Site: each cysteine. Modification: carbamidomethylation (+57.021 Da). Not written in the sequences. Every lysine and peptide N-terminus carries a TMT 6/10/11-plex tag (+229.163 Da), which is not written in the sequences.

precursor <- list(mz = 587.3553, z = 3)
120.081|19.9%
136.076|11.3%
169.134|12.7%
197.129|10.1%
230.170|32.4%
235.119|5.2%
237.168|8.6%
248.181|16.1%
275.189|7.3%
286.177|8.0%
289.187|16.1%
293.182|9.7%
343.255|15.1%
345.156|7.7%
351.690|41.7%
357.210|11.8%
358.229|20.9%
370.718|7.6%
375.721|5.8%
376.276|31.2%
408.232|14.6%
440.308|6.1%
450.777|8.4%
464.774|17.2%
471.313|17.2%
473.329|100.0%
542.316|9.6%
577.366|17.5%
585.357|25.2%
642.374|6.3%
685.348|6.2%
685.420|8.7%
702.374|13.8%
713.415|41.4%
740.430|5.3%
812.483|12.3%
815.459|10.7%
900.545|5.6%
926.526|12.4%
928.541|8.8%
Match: QLNQVNFTLPK
How sure: almost certain
PTMs: only the fixed ones
Error: +2.4 ppm
Share of listed intensity explained: 51%
Explained peaks:
- immonium F, 120.08
- tag ion, 230.17
- y2++, 237.17
- b1, 358.23
- y1, 376.28
- b2, 471.31
- y2, 473.33
- b3, 585.36
- a4, 685.42
- b4, 713.42
- b5, 812.48
- b6, 926.53

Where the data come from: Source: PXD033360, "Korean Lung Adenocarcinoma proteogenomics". Organism of origin: Homo sapiens. The sample: material: lung tissue; clinical group: never-smoker lung adenocarcinoma without EGFR or ALK alteration; extract: tryptic peptides, high-pH reversed-phase fraction, global proteome; fraction: 19. Proteolytic enzyme: trypsin. Spectra from Q Exactive, fragmentation method HCD.